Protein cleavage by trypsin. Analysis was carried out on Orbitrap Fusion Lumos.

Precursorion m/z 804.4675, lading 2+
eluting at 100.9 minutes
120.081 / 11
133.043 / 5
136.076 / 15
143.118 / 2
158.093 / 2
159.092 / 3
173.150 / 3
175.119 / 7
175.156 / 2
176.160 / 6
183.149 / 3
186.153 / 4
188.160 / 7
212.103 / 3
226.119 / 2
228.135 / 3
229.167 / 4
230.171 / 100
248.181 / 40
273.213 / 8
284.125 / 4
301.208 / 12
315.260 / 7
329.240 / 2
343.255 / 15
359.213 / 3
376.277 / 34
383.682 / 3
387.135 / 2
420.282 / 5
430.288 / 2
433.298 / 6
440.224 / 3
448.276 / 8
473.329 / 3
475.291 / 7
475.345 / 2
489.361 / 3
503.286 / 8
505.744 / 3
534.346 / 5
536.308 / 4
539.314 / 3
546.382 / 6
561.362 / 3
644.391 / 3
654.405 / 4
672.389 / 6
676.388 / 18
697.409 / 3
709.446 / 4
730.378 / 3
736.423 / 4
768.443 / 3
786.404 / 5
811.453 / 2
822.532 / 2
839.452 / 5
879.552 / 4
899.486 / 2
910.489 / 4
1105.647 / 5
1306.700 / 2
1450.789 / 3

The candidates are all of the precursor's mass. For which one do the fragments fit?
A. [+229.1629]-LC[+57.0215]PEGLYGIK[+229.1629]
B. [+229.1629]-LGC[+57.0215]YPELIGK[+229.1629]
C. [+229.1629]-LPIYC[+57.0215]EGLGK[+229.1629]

[+229.1629]-LC[+57.0215]PEGLYGIK[+229.1629], option A. b and y ions matched: 11 for A, 4 for B and 4 for C.

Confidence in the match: 0.99
What each peak is:
| m/z | ion |
|---|---|
| 133.043 | C(cam) immonium |
| 136.076 | Y immonium |
| 230.171 | cleaved tag |
| 284.125 | int PEG |
| 315.260 | a1 |
| 343.255 | b1 |
| 376.277 | y1 |
| 387.135 | int C[+57.0215]PE |
| 475.291 | a2 |
| 489.361 | y2 |
| 503.286 | b2 |
| 546.382 | y3 |
| 709.446 | y4 |
| 786.404 | b5 |
| 822.532 | y5 |
| 879.552 | y6 |
| 899.486 | b6 |
| 1105.647 | y8 |